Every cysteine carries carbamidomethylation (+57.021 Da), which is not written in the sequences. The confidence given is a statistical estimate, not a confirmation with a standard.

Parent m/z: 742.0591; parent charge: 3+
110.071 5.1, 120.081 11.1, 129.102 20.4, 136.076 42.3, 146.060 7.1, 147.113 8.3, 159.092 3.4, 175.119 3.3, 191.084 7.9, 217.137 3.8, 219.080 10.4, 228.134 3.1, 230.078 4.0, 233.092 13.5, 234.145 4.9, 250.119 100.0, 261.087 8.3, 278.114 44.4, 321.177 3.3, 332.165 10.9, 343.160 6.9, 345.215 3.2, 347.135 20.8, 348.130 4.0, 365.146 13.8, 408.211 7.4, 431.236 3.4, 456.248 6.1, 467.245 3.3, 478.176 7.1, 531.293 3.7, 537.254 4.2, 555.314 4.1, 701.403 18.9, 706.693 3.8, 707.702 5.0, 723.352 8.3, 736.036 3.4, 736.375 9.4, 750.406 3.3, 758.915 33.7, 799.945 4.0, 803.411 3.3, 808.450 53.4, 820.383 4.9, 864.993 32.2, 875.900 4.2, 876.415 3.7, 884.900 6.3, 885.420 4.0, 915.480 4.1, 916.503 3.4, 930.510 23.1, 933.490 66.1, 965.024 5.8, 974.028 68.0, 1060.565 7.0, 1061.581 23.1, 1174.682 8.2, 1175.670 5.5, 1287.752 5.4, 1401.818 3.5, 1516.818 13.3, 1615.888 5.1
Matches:
1. NYSMIVN[Deamidated]NLLKPISVESSSK (0.95)
Modified residues: deamidation on N7
Error: +4.4 ppm
Bond coverage: 15 of 19
Protein match: Calcyclin-binding protein (Cacybp, Q9CXW3)
Protein positions: 125-144
Species: Mus musculus
Order not shown by the fragments: N1-Y2, P12-I13, S14-V15
Labelled peaks:
| m/z | ion |
|---|---|
| 129.102 | y1-H2O |
| 136.076 | immonium Y |
| 147.113 | y1 |
| 191.084 | int SM-CO |
| 219.080 | int SM |
| 228.134 | int NL |
| 230.078 | int N[Deamidated]N |
| 234.145 | y2 |
| 250.119 | a2 |
| 261.087 | b2-NH3 |
| 278.114 | b2 |
| 321.177 | y3 |
| 332.165 | int SMI |
| 343.160 | int N[Deamidated]NL |
| 347.135 | b3-H2O |
| 365.146 | b3 |
| 408.211 | y4 |
| 431.236 | int SMIV |
| 456.248 | int N[Deamidated]NLL |
| 467.245 | y9 2+ |
| 478.176 | b4-H2O |
| 531.293 | y10 2+ |
| 537.254 | y5 |
| 701.403 | y13 2+ |
| 723.352 | y7 |
| 736.375 | parent-NH3 3+ |
| 750.406 | y14-NH3 2+ |
| 758.915 | y14 2+ |
| 808.450 | y15 2+ |
| 864.993 | y16 2+ |
| 915.480 | y9-H2O |
| 930.510 | y17 2+ |
| 933.490 | y9 |
| 965.024 | y18-H2O 2+ |
| 974.028 | y18 2+ |
| 1061.581 | y10 |
| 1287.752 | y12 |
| 1516.818 | y14 |
| 1615.888 | y15 |

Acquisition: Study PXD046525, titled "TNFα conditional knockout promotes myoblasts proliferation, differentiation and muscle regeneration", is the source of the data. The sample was obtained from Mus musculus. Experimental condition: material: primary myoblasts; genotype: floxed control (Tnf flox); time: 2 days differentiation; extract: nuclear protein fraction. Protein digestion was performed with trypsin. Acquisition details: instrument Orbitrap Exploris 480, fragmentation HCD.